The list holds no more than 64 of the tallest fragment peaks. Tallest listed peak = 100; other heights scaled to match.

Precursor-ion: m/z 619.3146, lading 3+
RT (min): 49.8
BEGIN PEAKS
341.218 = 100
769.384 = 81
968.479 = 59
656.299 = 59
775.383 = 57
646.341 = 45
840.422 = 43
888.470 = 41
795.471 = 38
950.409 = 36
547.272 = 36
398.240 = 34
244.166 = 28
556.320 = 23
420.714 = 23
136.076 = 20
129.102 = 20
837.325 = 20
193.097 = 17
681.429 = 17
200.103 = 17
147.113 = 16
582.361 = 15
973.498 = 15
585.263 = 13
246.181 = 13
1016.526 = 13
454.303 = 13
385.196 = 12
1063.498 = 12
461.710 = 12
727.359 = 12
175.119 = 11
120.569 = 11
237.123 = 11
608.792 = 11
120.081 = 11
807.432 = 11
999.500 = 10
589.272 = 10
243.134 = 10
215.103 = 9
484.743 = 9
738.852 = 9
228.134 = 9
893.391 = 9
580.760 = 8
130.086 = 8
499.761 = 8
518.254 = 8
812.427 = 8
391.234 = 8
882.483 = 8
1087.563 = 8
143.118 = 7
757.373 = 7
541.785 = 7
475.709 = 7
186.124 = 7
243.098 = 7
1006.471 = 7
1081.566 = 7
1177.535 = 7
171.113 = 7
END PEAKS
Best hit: [+26.0157]-RSEADALAQLEVGEDVK - tentative, 55%
Neutral mass: 1854.922 Da
What each peak is:
BEGIN PEAKS
341.218 = 100 "?"
769.384 = 81 "b7"
968.479 = 59 "b9"
656.299 = 59 "b6"
775.383 = 57 "y7"
646.341 = 45 "y6"
840.422 = 43 "b8"
888.470 = 41 "y8"
795.471 = 38 "?"
950.409 = 36 "?"
547.272 = 36 "y5"
398.240 = 34 "?"
244.166 = 28 "?"
556.320 = 23 "?"
420.714 = 23 "b8^2"
136.076 = 20 "?"
129.102 = 20 "y1-H2O"
837.325 = 20 "?"
193.097 = 17 "?"
681.429 = 17 "?"
200.103 = 17 "b3^2"
147.113 = 16 "y1"
582.361 = 15 "?"
973.498 = 15 "?"
585.263 = 13 "b5"
246.181 = 13 "y2"
1016.526 = 13 "y9"
454.303 = 13 "?"
385.196 = 12 "b7^2"
1063.498 = 12 "?"
461.710 = 12 "?"
727.359 = 12 "?"
175.119 = 11 "?"
120.569 = 11 "?"
237.123 = 11 "?"
608.792 = 11 "?"
120.081 = 11 "?"
807.432 = 11 "?"
999.500 = 10 "y9-NH3"
589.272 = 10 "?"
243.134 = 10 "int(LE)"
215.103 = 9 "int(DV)"
484.743 = 9 "b9^2"
738.852 = 9 "?"
228.134 = 9 "?"
893.391 = 9 "?"
580.760 = 8 "?"
130.086 = 8 "y1-NH3"
499.761 = 8 "y9-H2O^2"
518.254 = 8 "?"
812.427 = 8 "a8"
391.234 = 8 "?"
882.483 = 8 "?"
1087.563 = 8 "y10"
143.118 = 7 "?"
757.373 = 7 "y7-H2O"
541.785 = 7 "?"
475.709 = 7 "?"
186.124 = 7 "?"
243.098 = 7 "?"
1006.471 = 7 "?"
1081.566 = 7 "b10"
1177.535 = 7 "?"
171.113 = 7 "?"
END PEAKS

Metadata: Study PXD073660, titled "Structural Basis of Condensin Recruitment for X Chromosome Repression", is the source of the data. Organism of origin: Caenorhabditis elegans. Protein digestion was performed with trypsin. Source instrument: Orbitrap Ascend.